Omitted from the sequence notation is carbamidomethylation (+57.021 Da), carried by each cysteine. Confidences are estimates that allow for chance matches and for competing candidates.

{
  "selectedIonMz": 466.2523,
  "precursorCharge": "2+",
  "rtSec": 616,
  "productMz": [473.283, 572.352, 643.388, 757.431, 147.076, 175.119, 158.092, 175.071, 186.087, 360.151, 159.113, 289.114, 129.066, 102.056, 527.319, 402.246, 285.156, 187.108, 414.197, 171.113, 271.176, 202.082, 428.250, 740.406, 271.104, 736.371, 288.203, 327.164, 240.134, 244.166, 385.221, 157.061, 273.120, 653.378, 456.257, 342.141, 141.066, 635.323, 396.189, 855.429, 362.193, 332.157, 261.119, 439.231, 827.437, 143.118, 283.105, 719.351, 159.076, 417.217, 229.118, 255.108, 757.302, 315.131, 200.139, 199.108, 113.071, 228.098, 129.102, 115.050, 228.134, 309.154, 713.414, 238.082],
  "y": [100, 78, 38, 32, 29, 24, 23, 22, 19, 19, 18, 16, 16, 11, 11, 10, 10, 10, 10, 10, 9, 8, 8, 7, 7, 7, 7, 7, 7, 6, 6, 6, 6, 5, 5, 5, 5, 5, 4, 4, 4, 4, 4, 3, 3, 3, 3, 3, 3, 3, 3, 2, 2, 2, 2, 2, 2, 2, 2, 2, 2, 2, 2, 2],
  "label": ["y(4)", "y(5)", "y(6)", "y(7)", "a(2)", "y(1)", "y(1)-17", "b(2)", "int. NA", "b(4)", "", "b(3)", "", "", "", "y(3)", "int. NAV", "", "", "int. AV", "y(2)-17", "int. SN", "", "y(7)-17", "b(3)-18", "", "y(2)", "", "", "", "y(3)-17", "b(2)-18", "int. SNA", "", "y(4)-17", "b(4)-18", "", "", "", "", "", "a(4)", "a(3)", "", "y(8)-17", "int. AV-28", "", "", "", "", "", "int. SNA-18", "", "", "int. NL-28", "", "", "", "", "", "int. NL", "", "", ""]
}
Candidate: SSNAVANLR
Probability correct: 99%
Monoisotopic mass: 930.4883 Da
Error: +1.9 ppm
Cleavages seen: 7 of 8
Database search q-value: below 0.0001
Protein: Uncharacterized protein (CHLRE_02g090050v5, A0A2K3E167)
Taxon: Chlamydomonas reinhardtii
Order not shown by the fragments: none

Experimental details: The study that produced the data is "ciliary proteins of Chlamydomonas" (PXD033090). The sample material stems from Chlamydomonas reinhardtii. The study asks how different transition zone proteins control the protein composition of cilia in Chlamydomonas reinhardtii. Cilia were isolated from wild type and three transition zone mutants (tctn1, cep290, nphp4) and profiled by label-free proteomics. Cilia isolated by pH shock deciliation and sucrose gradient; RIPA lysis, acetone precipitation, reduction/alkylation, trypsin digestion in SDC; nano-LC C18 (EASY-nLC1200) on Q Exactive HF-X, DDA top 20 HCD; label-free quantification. Sample conditions: strain: 21gr (CC-1690, mt+); genotype: wild type; material: cilia. Proteins were proteolysed with trypsin. Precursors were fragmented using HCD.